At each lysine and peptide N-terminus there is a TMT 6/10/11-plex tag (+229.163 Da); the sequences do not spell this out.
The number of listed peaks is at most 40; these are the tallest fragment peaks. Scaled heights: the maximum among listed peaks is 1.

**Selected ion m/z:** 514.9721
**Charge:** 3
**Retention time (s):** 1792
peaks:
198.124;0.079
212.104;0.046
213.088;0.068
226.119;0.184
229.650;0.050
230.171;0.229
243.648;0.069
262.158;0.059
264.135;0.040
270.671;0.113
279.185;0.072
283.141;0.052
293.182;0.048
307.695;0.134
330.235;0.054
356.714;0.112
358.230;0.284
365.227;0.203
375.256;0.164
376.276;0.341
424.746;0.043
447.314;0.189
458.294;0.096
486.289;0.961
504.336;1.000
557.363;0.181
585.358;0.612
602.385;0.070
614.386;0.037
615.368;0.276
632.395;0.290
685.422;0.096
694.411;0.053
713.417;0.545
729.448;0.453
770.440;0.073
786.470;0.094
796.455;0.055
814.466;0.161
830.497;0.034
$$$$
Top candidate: QQVQTPQGAK (prob. 99%)
PTMs: only the fixed ones | Elemental formula: C61[13C]8H117N17[15N]2O20 | Calculated mass: 1541.8931 Da | Mass error: +0.9 ppm | Observed mass: 1541.894 Da | Residues the ladder does not order: none
Ions assigned:
198.124: internal-PQ-CO
226.119: internal-PQ
230.171: cleaved tag
283.141: internal-PQG
330.235: a1
356.714: y5-NH3++
358.230: b1
365.227: y5++
376.276: y1
447.314: y2
458.294: a2
486.289: b2
504.336: y3
557.363: a3
585.358: b3
614.386: y4-H2O
615.368: y4-NH3
632.395: y4
685.422: a4
713.417: b4
729.448: y5
786.470: a5
796.455: b5-H2O
814.466: b5
830.497: y6

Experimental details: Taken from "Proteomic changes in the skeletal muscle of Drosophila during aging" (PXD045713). The sample originates from Drosophila melanogaster. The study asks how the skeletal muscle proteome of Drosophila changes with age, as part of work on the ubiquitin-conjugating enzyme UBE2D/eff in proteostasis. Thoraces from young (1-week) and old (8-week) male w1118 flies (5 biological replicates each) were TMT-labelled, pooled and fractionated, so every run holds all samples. Enzyme used for proteolysis: trypsin. MS/MS on Orbitrap Fusion, fragmentation by HCD.